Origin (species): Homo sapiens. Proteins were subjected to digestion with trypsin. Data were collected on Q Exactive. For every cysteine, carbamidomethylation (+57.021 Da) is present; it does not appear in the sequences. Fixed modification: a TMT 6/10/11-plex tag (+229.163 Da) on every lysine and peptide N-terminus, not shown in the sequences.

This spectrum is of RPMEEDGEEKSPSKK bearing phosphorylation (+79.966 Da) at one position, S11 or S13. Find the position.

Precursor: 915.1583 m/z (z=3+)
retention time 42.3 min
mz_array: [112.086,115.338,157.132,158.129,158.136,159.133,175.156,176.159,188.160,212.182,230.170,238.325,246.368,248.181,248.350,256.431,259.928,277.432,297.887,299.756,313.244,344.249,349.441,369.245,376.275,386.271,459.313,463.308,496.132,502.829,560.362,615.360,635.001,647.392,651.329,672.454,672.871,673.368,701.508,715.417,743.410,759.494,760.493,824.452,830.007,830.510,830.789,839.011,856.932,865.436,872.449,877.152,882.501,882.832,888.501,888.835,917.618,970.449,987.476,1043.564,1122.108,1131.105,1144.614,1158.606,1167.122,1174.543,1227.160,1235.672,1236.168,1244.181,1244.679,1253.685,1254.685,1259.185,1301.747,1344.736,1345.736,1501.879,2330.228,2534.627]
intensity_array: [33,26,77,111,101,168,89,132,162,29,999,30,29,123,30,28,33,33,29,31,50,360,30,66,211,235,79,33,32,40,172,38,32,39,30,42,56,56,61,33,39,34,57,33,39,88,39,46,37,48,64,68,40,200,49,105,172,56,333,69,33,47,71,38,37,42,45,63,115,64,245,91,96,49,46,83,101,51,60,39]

S11 fits y4(2+) at 459.313 and y4 at 917.618; the alternative, S13, fails to. The modification lies on S11, hence RPMEEDGEEKS[+79.9663]PSKK.

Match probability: 99%
Fragment matches: 376.275 = y1; 917.618 = y4; 459.313 = y4(2+); 386.271 = b1; 743.410 = b4; 872.449 = b5; 987.476 = b6; 672.454 = y6-98(2+); 830.007 = y9-98(2+); 970.449 = b6-17; 715.417 = a4; 882.501 = precursor-98(3+); 112.086 = imm(R-17); 230.170 = tag ion